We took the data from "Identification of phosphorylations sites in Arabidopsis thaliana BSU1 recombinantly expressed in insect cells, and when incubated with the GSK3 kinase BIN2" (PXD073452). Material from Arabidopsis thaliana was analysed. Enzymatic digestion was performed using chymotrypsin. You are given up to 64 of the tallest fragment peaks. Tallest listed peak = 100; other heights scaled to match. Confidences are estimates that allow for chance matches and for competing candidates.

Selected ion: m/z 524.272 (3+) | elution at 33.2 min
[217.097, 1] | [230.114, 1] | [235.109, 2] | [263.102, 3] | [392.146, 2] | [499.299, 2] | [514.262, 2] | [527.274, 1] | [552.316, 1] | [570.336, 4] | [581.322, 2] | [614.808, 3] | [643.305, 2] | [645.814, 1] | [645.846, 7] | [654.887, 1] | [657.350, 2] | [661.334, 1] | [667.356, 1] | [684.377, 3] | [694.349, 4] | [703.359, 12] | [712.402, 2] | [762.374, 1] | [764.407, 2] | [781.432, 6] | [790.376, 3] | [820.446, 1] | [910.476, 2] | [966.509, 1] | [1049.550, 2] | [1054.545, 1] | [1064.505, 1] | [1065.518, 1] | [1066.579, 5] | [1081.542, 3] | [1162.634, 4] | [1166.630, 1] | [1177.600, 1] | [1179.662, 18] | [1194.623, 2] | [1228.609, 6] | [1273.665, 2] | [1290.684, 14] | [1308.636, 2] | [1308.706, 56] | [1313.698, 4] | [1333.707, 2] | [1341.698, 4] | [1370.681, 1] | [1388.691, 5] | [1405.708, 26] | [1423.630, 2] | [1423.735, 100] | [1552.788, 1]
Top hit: FDELREPNARLPN
Certainty: 99%
Not ruled out: none found
Formula: C68H107N21O22
Share of listed intensity explained: 79%
Observed mass: 1569.794 Da
Peptide ends: one end was not made by the enzyme
Peak labels: 1423.735 [y12], 1308.706 [y11], 1179.662 [y10], 1290.684 [y11-H2O], 703.359 [y12-H2O++], 645.846 [y11-H2O++], 781.432 [y7], 1228.609 [b10], 1066.579 [y9], 1341.698 [b11], 1162.634 [y10-NH3], 570.336 [y5], 1313.698 [a11], 684.377 [y6], 790.376 [b6], 263.102 [b2], 614.808 [b10++], 910.476 [y8], 1049.550 [y9-NH3], 235.109 [a2], 764.407 [y7-NH3], 392.146 [b3], 499.299 [y4], 514.262 [int DELR], 230.114 [y2], 762.374 [a6], 667.356 [y6-NH3], 661.334 [b5]